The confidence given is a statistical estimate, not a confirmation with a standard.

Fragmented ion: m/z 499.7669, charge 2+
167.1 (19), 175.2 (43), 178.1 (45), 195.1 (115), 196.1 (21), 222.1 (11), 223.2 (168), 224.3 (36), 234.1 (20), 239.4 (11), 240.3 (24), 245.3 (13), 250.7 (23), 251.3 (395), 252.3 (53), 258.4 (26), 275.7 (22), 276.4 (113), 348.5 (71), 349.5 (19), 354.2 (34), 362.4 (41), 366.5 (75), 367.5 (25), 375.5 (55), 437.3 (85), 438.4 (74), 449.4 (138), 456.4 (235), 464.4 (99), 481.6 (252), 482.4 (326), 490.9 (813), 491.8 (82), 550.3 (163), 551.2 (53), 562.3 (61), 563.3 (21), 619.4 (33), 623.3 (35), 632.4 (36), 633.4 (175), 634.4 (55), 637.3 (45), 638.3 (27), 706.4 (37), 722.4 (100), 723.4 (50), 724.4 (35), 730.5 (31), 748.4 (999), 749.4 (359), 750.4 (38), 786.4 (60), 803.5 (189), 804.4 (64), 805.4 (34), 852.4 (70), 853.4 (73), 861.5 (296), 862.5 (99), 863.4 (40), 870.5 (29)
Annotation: y4+ at 449.4, y5+ at 562.3, y6+ at 633.4, y7+ at 748.4, y8+ at 861.5, b2+ at 251.3, b4+ at 437.3, b5+ at 550.3, b6+ at 637.3, b7+ at 724.4, b8+ at 852.4, b6-H2O+ at 619.4, b7-H2O+ at 706.4, a2+ at 223.2, p-H2O++ at 490.9, b5+ isotope at 551.2, y5+ isotope at 563.3, y6+ isotope at 634.4, y7+ isotope at 749.4, y8+ isotope at 862.5
Peptide: HLDAISSQK (confidence 0.99)
Modified residues: none | Chemical formula: C42H71N13O15 | Precursor error: -0.0 ppm | Bonds covered: 8 of 8 | Organism: Synechocystis sp. | Peptide ends: one end was not made by the enzyme

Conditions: Organism: Synechocystis sp. PCC 6803. The protease here was trypsin. Instrument used: LTQ Orbitrap Velos. MS2 resolution: low (0.5 m/z tolerance).